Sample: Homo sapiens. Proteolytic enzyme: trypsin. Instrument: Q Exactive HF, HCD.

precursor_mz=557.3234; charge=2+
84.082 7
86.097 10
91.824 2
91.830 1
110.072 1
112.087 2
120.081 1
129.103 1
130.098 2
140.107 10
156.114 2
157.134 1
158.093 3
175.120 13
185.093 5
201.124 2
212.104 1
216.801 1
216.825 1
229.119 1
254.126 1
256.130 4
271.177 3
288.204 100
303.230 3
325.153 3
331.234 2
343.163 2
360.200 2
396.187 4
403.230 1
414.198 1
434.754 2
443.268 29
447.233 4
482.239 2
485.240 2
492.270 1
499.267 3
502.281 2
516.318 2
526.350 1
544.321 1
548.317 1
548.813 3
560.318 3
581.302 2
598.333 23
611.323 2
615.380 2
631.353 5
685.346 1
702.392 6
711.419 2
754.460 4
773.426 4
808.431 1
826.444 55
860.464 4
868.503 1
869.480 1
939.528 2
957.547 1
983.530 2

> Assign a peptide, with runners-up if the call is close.
LDNRVIDLR (confidence 0.99)

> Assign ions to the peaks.
288.204 y2
826.444 b7
443.268 y7 2+
598.333 b5
175.120 y1
86.097 imm. L/I
754.460 y6-NH3
325.153 b3-H2O
158.093 y1-NH3
271.177 y2-NH3
548.813 prec-NH3 2+
499.267 b4
711.419 b6
615.380 y5
939.528 b8
201.124 a2
581.302 b5-NH3
112.087 imm. R-NH3
516.318 y4
434.754 y7-NH3 2+
482.239 b4-NH3
343.163 b3
983.530 y8-NH3
229.119 b2
868.503 y7-NH3
548.317 prec-H2O 2+
808.431 b7-H2O
403.230 y3
492.270 y8-NH3 2+

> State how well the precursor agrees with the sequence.
The theoretical value, m/z 557.3224, yields a relative error of +1.8 ppm.

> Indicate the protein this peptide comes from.
Aspartate--tRNA ligase, cytoplasmic (DARS1, P14868), residues 180 to 188.

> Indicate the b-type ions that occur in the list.
b2, b3, b4, b5, b6, b7 and b8.